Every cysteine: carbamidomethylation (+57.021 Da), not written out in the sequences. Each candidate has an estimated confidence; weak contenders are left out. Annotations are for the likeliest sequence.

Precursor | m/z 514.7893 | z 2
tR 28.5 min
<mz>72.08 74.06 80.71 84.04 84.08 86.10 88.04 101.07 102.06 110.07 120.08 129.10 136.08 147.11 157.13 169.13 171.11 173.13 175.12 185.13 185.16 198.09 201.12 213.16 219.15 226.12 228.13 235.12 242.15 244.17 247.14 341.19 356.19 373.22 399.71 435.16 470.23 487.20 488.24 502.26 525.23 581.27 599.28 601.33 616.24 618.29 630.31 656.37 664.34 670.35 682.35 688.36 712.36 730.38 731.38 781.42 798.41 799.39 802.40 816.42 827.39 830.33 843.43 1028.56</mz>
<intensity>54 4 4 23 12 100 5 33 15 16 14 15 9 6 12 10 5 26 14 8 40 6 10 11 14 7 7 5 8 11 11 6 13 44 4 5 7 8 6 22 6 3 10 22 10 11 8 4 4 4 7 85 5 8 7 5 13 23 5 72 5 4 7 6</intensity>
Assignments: 175.12 = y1, 373.22 = y3, 502.26 = y4, 601.33 = y5, 688.36 = y6, 816.42 = y7, 213.16 = b2, 356.19 = y3-NH3, 670.35 = y6-H2O, 798.41 = y7-H2O, 799.39 = y7-NH3, 399.71 = y7-H2O++, 185.16 = a2, 242.15 = int LQ, 72.08 = immonium V, 74.06 = immonium T, 84.04 = immonium E-H2O, 86.10 = immonium L/I, 101.07 = immonium Q, 102.06 = immonium E
Candidates, best first:
1. VLQSVEPTR: 99%
Mods: none | Precursor mass error: -2.1 ppm | Bonds covered: 6 of 8 | Precursor neutral mass: 1027.564 Da | Order not shown by the fragments: V1-L2, P7-T8
Apparently also in the isolation window: TPQCEVDLEEGHK (3+), giving 147.11 = y1, 341.19 = y3, 470.23 = y4, 487.20 = b4, 599.28 = y5, 616.24 = b5, 712.36 = y6, 827.39 = y7, 830.33 = b7

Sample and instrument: The sample was sourced from Schistosoma mansoni. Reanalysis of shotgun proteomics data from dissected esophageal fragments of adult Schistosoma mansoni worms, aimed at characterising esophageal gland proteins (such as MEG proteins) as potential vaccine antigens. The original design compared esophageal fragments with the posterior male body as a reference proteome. Conditions of this sample: material: esophageal fragment of adult worm; time: adult, 45 days after mouse infection. Digestion was done with trypsin. Source instrument: Q Exactive HF.